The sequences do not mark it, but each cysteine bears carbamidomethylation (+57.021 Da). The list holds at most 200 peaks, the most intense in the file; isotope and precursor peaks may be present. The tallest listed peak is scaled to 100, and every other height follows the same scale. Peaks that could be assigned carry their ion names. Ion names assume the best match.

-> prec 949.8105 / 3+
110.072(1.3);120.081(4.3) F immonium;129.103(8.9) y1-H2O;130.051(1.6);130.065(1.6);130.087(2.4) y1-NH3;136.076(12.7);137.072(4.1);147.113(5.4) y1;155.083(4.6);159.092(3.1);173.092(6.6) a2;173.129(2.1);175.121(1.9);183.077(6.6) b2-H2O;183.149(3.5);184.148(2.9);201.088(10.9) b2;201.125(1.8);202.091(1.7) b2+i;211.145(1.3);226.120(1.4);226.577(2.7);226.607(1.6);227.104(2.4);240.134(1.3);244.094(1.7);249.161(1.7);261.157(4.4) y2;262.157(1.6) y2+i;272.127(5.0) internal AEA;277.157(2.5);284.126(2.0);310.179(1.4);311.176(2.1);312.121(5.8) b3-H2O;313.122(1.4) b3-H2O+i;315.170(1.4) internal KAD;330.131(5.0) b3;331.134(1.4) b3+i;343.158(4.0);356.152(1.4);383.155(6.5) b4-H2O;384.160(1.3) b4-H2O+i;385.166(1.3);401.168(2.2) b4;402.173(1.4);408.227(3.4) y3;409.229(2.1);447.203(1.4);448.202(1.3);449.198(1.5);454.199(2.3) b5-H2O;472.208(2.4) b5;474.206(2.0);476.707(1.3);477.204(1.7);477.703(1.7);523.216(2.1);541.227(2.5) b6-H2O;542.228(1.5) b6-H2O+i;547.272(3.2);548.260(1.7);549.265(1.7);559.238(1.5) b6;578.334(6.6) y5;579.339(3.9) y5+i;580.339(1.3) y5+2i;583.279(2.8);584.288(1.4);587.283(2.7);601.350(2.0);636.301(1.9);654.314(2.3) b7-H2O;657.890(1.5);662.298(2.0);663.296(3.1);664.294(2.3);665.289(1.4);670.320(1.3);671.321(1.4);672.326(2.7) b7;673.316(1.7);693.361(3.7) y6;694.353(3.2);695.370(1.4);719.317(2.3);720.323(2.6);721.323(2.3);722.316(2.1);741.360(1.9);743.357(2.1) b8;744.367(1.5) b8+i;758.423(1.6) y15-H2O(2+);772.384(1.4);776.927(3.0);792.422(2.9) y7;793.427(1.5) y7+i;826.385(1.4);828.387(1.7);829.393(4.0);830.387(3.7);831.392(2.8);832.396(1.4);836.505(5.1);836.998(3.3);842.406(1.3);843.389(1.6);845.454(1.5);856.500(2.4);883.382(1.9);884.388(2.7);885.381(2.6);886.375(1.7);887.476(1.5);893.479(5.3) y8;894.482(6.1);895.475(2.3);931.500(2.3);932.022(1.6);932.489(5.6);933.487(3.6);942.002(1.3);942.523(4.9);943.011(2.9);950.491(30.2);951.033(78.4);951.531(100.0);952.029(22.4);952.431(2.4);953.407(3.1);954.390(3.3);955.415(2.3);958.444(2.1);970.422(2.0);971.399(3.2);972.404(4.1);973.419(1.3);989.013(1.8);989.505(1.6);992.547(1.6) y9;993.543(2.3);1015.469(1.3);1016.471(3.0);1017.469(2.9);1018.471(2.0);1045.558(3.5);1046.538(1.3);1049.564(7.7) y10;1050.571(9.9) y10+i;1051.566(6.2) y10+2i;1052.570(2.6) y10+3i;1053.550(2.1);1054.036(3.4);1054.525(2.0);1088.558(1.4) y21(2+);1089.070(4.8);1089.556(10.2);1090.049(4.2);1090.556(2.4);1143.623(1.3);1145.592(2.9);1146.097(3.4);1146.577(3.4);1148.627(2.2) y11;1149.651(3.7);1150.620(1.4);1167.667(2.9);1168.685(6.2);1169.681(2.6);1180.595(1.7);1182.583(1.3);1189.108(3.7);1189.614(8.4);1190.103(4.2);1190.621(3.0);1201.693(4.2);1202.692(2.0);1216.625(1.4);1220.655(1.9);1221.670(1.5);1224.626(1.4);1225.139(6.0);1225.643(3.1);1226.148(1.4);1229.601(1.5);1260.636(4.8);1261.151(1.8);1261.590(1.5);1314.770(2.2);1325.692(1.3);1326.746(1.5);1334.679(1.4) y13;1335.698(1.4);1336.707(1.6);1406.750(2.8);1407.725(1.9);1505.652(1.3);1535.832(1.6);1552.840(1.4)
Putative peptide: EAEAASLAEDAQQKADAVGVTVDGLFNK
Estimated probability: 0.99
Molecular formula: C121H195N33O46; Precursor error: +5.7 ppm; Intensity explained: 21%; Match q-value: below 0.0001; Residues the ladder does not order: E1-A2, E9-A15, D16-A17, G24-L25

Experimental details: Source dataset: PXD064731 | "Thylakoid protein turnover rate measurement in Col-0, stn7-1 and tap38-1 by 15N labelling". Source species: Arabidopsis thaliana. Sample conditions: strain: Col-0; genotype: wild type; treatment: 15N metabolic labelling. The sample was digested using trypsin. Which instrument and fragmentation? Orbitrap Exploris 240 and HCD.